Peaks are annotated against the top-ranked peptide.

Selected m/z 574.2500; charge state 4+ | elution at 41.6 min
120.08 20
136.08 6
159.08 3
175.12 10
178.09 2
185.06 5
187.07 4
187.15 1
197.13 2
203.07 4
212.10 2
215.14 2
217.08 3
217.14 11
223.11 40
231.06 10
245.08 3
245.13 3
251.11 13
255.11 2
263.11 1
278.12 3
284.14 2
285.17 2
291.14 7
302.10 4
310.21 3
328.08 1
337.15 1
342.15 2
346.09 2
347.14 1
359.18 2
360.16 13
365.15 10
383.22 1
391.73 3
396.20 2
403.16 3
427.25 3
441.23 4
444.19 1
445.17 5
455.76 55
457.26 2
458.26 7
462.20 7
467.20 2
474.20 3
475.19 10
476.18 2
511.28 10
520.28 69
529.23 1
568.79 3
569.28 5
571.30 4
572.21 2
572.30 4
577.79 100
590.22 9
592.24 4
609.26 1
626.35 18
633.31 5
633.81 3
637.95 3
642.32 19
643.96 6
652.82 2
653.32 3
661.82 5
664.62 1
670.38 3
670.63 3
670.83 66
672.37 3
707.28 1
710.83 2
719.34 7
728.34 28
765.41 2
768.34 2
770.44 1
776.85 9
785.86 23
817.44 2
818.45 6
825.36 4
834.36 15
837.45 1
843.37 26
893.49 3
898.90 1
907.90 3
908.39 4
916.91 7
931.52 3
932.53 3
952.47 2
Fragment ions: 175.12 (y1 +R), 458.26 (y3 +PW), 626.35 (y5 +PA), 391.73 (y6 2+ +R), 427.25 (y7 2+ +A), 285.17 (y7 3+), 455.76 (y8 2+ +G), 520.28 (y9 2+ +E), 577.79 (y10 2+ +D), 642.32 (y11 2+ +E), 670.83 (y12 2+ +G), 728.34 (y13 2+ +D), 785.86 (y14 2+ +D), 843.37 (y15 2+ +D), 916.91 (y16 2+ +F), 643.96 (y17 3+ +P), 251.11 (b2 +SY), 365.15 (b3 +N), 462.20 (b4 +P), 441.23 (y3-NH3), 383.22 (y6-NH3 2+), 893.49 (y8-NH3), 511.28 (y9-H2O 2+), 568.79 (y10-H2O 2+), 569.28 (y10-NH3 2+), 633.31 (y11-H2O 2+), 633.81 (y11-NH3 2+), 661.82 (y12-H2O 2+), 719.34 (y13-H2O 2+), 776.85 (y14-H2O 2+), 834.36 (y15-H2O 2+), 907.90 (y16-H2O 2+), 908.39 (y16-NH3 2+), 347.14 (b3-H2O), 444.19 (b4-H2O), 445.17 (b4-NH3), 592.24 (b5-NH3), 707.28 (b6-NH3), 223.11 (a2), 337.15 (a3), 159.08 (internal-GE-CO), 187.07 (internal-GE), 203.07 (internal-DD-CO), 212.10 (internal-NP), 217.08 (internal-ED-CO), 217.14 (internal-PF-CO), 231.06 (internal-DD), 245.08 (internal-ED), 245.13 (internal-PF), 263.11 (internal-FD), 278.12 (internal-YN), 284.14 (internal-PW), 302.10 (internal-DGE), 346.09 (internal-DDD), 359.18 (internal-NPF), 360.16 (internal-PFD), 474.20 (internal-NPFD), 475.19 (internal-PFDD), 590.22 (internal-PFDDD), 120.08 (F immonium), 136.08 (Y immonium)
Top candidate: SYNPFDDDGEDEGARPAPWR - fairly confident, 90%
Monoisotopic mass: 2292.9672 Da
Protein: Synaptosomal-associated protein 29 (SNAP29, O95721)
Precursor neutral mass: 2292.971 Da
Residues whose order the peaks leave open: S1-Y2, P16-A17, P18-W19

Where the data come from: Species: Homo sapiens. Proteolysis: trypsin. The technique used to fragment the peptides was HCD.